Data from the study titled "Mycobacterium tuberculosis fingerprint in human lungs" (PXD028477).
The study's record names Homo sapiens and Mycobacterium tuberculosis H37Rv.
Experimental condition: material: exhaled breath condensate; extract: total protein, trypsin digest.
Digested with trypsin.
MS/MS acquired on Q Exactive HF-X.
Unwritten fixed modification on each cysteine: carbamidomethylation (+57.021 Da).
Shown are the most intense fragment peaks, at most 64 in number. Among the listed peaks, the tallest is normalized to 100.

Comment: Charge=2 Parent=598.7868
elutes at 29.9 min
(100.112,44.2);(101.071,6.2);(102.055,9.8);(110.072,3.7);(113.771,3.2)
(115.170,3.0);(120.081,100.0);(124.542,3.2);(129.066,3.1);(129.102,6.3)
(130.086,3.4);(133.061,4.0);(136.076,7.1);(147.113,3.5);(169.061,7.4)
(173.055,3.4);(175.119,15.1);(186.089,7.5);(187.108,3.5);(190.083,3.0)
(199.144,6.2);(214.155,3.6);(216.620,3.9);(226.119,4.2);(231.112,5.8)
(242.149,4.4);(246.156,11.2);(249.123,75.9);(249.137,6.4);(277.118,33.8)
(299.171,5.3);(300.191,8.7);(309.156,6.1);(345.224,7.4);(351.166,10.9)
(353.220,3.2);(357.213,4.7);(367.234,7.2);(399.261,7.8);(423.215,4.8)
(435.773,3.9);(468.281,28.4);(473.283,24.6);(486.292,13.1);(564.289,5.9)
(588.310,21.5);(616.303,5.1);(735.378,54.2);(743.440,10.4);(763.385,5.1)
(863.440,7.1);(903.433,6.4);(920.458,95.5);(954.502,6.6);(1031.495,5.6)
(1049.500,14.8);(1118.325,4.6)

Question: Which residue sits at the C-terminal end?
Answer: Arginine, symbol R.

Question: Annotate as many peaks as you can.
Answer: 101.071: immonium Q | 102.055: immonium E | 120.081: immonium F | 175.119: y1 | 186.089: GQ internal | 246.156: y2 | 249.123: a2 | 277.118: b2 | 299.171: QVA internal | 345.224: y3 | 423.215: y7-H2O 2+ | 473.283: y4 | 588.310: y5 | 735.378: y6 | 863.440: y7 | 903.433: y8-NH3 | 920.458: y8 | 1031.495: y9-H2O | 1049.500: y9

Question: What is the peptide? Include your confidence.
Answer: FEGQFDQVAR, probability 0.99

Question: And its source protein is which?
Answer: Probable acyl-CoA dehydrogenase FadE6 (fadE6, P95228, Mycobacterium tuberculosis), residues 615 to 624.

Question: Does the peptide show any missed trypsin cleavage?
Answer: Count: 0.